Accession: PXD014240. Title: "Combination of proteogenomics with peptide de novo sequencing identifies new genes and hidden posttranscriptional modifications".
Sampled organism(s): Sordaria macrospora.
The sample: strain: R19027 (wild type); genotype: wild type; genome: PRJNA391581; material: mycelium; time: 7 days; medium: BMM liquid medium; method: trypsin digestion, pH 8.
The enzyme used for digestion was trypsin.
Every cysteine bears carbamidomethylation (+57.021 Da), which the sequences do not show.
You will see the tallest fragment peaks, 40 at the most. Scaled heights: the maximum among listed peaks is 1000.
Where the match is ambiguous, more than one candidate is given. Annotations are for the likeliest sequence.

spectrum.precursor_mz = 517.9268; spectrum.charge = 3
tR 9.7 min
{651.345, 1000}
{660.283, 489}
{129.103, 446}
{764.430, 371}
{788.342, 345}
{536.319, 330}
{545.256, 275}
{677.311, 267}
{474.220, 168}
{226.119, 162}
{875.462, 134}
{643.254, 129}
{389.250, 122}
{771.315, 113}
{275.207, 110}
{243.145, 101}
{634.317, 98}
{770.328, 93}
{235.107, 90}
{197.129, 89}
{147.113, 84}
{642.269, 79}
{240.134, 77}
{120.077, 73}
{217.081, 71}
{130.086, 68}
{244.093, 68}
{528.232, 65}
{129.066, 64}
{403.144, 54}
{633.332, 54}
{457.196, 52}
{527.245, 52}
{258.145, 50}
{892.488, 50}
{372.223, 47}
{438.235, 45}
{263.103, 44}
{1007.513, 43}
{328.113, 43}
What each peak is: 147.11: y1, 275.21: y2, 389.25: y3, 536.32: y4, 651.35: y5, 764.43: y6, 892.49: y7, 1007.51: y8, 258.15: b2, 474.22: b4, 545.26: b5, 660.28: b6, 788.34: b7, 129.10: y1-H2O, 130.09: y1-NH3, 372.22: y3-NH3, 633.33: y5-H2O, 634.32: y5-NH3, 875.46: y7-NH3, 438.24: y7-NH3²⁺, 240.13: b2-H2O, 457.20: b4-NH3, 527.25: b5-H2O, 528.23: b5-NH3, 642.27: b6-H2O, 643.25: b6-NH3, 770.33: b7-H2O, 771.32: b7-NH3, 217.08: TD internal, 235.11: DF-CO internal, 243.15: NK internal, 244.09: DQ internal, 263.10: DF internal, 403.14: TDAD internal
Call: KETDADQIDFNKK (confidence 99%)
Modifications: none | Formula: C66H106N18O25 | Precursor error: +0.6 ppm | Cleavages seen: 10 of 12 | From protein: Protein phosphatase PP2A regulatory subunit B (SMACR_04241, A0A8S8ZUE0) | Residues: 442-454 | Species: Sordaria macrospora | Order not shown by the fragments: K1-E2, T3-D4